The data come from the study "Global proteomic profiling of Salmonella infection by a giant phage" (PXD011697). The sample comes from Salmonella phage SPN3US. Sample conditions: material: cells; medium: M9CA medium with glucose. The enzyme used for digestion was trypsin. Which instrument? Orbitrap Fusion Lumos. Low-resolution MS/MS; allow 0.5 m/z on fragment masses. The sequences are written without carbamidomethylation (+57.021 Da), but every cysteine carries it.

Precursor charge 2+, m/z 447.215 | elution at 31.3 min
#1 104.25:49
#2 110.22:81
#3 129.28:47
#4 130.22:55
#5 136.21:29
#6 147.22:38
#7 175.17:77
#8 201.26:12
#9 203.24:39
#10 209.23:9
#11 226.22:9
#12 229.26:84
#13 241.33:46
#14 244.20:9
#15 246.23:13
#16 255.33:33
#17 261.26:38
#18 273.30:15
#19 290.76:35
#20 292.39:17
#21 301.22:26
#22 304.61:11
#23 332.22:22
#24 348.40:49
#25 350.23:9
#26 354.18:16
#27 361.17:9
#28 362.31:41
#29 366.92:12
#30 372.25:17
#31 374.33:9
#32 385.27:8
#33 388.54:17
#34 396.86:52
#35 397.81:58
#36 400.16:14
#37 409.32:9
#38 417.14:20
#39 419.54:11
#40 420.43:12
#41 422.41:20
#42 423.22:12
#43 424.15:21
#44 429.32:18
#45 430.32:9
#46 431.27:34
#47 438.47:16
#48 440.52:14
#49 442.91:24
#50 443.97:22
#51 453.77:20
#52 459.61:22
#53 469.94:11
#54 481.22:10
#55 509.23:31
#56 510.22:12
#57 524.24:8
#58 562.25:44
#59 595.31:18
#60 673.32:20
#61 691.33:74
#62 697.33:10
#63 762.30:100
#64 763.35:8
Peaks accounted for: y1+ at 147.22 | a2+ at 175.17 | b2+ at 203.24 | y2+ at 261.26 | b3+ at 332.22 | y3+ at 374.33 | y4+ at 431.27 | parent-H2O++ at 438.47 | y5+ at 562.25 | y6-H2O+ at 673.32 | y6+ at 691.33 | y7+ at 762.30 | y7+ isotope at 763.35
Best hit: MAEMGLNK (0.99)
Molecular formula: C36H64N10O12S2 | Calculated monoisotopic mass: 892.4147 Da | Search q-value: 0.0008 | Order not fixed by the main ion series: none